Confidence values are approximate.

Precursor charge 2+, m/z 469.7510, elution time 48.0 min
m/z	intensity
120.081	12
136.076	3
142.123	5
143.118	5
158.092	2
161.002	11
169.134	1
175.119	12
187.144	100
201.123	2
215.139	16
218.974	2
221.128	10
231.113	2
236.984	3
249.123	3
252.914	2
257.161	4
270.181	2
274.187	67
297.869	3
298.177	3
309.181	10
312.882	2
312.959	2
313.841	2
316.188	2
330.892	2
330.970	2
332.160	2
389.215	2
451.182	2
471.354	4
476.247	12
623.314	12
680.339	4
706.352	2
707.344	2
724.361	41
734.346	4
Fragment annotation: 120.081 is imm. F, 158.092 is y1-NH3, 175.119 is y1, 187.144 is a2, 215.139 is b2, 221.128 is internal-TF-CO, 231.113 is internal-TF-H2O, 249.123 is internal-TF, 257.161 is y2-NH3, 274.187 is y2, 298.177 is b3-H2O, 316.188 is b3, 389.215 is y3, 451.182 is internal-TFSD, 476.247 is y4, 623.314 is y5, 706.352 is y6-H2O, 707.344 is y6-NH3, 724.361 is y6
Candidate: TLTFSDVR
Posterior probability: 99%
Other candidates: nothing close
Modifications: none
Theoretical neutral mass: 937.4869 Da
Bond coverage: 6 of 7
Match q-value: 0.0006
Source protein: K Homology domain-containing protein (PTSG_00962, F2TY00)
Protein positions: 427-434
Neutral mass: 937.487 Da

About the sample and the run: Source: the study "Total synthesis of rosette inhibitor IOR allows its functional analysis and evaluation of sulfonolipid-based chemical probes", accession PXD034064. Digestion was done with trypsin.